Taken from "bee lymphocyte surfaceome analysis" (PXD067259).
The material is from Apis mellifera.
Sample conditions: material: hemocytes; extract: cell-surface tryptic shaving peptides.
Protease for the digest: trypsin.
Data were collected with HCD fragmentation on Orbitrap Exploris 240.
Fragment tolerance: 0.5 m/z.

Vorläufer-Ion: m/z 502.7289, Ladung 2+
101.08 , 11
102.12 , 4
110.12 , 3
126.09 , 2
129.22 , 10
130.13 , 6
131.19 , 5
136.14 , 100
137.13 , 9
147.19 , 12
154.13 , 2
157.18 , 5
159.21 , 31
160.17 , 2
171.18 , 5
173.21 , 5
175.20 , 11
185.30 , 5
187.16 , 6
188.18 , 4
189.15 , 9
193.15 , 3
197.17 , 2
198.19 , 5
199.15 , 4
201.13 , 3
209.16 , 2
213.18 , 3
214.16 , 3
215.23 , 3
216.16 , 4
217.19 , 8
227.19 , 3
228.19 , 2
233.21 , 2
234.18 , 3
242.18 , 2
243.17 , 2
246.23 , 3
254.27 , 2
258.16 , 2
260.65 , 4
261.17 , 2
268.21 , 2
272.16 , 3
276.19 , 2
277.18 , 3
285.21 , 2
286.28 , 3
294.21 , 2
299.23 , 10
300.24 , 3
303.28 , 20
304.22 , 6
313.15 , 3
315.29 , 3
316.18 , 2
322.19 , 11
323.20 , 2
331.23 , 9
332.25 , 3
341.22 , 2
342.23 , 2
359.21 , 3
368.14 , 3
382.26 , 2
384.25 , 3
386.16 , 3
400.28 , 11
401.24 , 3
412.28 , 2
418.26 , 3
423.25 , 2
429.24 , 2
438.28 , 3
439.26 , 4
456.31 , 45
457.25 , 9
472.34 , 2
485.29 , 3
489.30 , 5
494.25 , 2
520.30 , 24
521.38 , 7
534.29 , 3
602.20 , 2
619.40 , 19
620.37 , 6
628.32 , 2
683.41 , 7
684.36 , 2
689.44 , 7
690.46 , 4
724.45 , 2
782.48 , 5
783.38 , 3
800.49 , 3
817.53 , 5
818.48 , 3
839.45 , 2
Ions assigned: 175.20 -> y1 +R; 423.25 -> y3 +TM(+15.99); 520.30 -> y4 +P; 159.21 -> b2 +TG; 485.29 -> b4 +YY; 157.18 -> y1-H2O; 294.21 -> a3; 322.19 -> y2 or b3; 136.14 -> immonium Y; 521.38 -> y4 M+1
Call: TGYYPTM(+15.99)R (probable)
Molecular formula: C44H65N11O14S; Theoretical neutral mass: 1003.4433 Da; Precursor mass error: -0.1 ppm; Matched intensity: 31%; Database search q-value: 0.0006; Source protein: Hexamerin 70b (Hex70b, Q6J4Q1); Position in protein: 292-299; Organism: Apis mellifera; Termini: one end was not made by the enzyme; Order not shown by the fragments: T1-G2, T6-M7